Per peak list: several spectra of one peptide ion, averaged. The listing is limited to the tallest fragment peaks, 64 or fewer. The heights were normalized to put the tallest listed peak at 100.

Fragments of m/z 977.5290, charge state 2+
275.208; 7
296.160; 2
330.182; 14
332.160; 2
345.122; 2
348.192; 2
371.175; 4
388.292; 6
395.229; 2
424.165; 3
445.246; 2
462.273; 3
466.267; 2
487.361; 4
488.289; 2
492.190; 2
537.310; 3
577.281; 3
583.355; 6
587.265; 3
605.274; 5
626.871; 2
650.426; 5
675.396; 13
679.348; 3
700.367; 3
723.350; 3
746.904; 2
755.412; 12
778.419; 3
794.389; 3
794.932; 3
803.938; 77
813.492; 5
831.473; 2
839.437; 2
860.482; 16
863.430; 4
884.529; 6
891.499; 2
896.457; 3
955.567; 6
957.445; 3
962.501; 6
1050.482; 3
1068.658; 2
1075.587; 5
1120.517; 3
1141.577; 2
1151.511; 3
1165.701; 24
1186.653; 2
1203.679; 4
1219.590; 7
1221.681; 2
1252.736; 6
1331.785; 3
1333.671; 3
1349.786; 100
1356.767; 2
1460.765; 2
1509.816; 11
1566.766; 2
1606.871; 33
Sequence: FSLPC(cam)PSPLAAYYVLKK
Reliability: 99%
Modifications: carbamidomethylation on C5
Formula: C94H144N20O23S
Theoretical neutral mass: 1953.0434 Da
Intensity explained: 83%
Bond coverage: 14 of 16
Protein match: Anthranilate synthase component 1 (trpE, P00895)
Residues the ladder does not order: F1-S2
Marked peaks: y2 275.21 | b3-H2O 330.18 | internal C(cam)PS 345.12 | b3 348.19 | internal LPC(cam) 371.18 | y3 388.29 | internal PSPL 395.23 | b4 445.25 | internal PSPLA 466.27 | y4 487.36 | internal PSPLAA 537.31 | a5 577.28 | y10^2+ 583.36 | b5-H2O 587.27 | b5 605.27 | y11^2+ 626.87 | y5 650.43 | y12^2+ 675.40 | internal PLAAYY 679.35 | y13-NH3^2+ 746.90 | y13^2+ 755.41 | y14-H2O^2+ 794.93 | y14^2+ 803.94 | y6 813.49 | y15^2+ 860.48 | y7 884.53 | y8 955.57 | y9 1068.66 | b11 1141.58 | y10 1165.70 | y11 1252.74 | y12-H2O 1331.79 | y12 1349.79 | y13 1509.82 | b14 1566.77 | y14 1606.87

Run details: The sample under study is from Escherichia coli. Fragmentation used: HCD.